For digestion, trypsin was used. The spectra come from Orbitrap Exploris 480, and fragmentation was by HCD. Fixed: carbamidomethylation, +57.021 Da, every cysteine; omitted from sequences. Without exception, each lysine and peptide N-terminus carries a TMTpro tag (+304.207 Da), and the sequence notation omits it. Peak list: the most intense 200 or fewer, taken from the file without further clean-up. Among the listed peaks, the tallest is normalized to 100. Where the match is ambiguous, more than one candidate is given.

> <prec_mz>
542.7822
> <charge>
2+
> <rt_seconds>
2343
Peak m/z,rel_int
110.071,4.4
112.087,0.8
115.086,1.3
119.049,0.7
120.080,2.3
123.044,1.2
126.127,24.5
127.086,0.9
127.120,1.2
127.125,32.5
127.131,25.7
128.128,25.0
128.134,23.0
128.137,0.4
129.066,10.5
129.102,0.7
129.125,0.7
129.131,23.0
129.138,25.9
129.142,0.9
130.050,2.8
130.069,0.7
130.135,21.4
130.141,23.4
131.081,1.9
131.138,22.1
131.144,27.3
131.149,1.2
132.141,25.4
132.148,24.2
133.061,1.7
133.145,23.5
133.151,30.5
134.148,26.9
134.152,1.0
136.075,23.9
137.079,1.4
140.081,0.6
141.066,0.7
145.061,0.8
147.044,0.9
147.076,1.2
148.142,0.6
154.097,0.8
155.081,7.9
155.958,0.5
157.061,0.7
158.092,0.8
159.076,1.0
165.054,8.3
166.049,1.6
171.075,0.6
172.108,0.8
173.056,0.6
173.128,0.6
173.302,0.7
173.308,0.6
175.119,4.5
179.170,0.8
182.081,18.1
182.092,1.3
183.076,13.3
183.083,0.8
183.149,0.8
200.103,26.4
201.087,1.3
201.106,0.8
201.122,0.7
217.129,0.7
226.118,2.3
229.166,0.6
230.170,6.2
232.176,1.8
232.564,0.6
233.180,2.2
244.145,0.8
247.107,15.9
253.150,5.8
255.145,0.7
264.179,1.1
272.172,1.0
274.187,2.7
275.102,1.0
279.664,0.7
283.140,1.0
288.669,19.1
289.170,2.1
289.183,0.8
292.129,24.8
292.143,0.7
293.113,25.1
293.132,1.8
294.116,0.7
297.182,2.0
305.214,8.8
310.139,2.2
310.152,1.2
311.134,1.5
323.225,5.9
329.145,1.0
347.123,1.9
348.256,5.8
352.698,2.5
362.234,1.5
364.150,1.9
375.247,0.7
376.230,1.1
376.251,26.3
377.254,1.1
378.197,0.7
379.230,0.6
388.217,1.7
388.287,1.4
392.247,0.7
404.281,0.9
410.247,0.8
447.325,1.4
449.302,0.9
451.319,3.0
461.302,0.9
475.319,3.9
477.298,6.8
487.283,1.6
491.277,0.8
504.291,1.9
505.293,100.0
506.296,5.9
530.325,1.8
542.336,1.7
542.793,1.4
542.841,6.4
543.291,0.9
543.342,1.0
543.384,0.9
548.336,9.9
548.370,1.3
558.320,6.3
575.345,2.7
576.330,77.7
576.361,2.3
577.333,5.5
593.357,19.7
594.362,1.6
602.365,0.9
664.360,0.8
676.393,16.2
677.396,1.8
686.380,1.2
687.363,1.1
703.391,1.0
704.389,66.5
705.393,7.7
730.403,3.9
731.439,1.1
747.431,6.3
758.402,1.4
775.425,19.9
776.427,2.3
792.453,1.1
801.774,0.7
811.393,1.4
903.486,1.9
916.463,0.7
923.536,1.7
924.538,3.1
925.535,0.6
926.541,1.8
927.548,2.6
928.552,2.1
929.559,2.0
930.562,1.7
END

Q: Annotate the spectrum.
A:
- 182.08: y(1)
- 310.14: y(2)
- 376.25: b(1)
- 505.29: b(2)
- 576.33: b(3)
- 704.39: b(4)
- 775.43: b(5)
- 903.49: b(6)
- 292.13: y(2)-H2O
- 293.11: y(2)-NH3
- 364.15: y(3)-NH3
- 487.28: b(2)-H2O
- 558.32: b(3)-H2O
- 686.38: b(4)-H2O
- 687.36: b(4)-NH3
- 758.40: b(5)-NH3
- 348.26: a(1)
- 477.30: a(2)
- 548.34: a(3)
- 676.39: a(4)
- 747.43: a(5)
- 172.11: int. AQ-CO
- 183.08: int. EA-H2O
- 200.10: int. AQ
- 201.09: int. EA
- 311.13: int. EAQ-H2O
- 329.15: int. EAQ
- 136.08: immonium Y
- 305.21: cleaved tag
- 126.13: reporter ion
- 127.12: reporter ion
- 127.13: reporter ion
- 127.13: reporter ion
- 128.13: reporter ion
- 128.13: reporter ion
- 128.14: reporter ion
- 129.13: reporter ion
- 129.13: reporter ion
- 129.14: reporter ion
- 129.14: reporter ion
- 130.14: reporter ion
- 130.14: reporter ion
- 131.14: reporter ion
- 131.14: reporter ion
- 131.15: reporter ion
- 132.14: reporter ion
- 132.15: reporter ion
- 133.15: reporter ion
- 133.15: reporter ion
- 134.15: reporter ion
- 134.15: reporter ion
- 137.08: immonium Y iso1
- 183.08: y(1) iso1
- 201.11: int. AQ iso1
- 293.13: y(2)-H2O iso1
- 294.12: y(2)-NH3 iso1
- 377.25: b(1) iso1
- 506.30: b(2) iso1
- 577.33: b(3) iso1
- 677.40: a(4) iso1
- 705.39: b(4) iso1
- 776.43: b(5) iso1

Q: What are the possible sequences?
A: AEAQAQY - secure, 99%

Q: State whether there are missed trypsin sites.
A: Zero missed sites.

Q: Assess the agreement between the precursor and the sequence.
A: Calc. m/z 542.7833, error -2.1 ppm.

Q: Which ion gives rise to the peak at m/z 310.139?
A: Ion: y(2). m/z: 310.139. Corresponds to the last 2 residues (QY), charge 1+.

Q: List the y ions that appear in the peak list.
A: y1 and y2.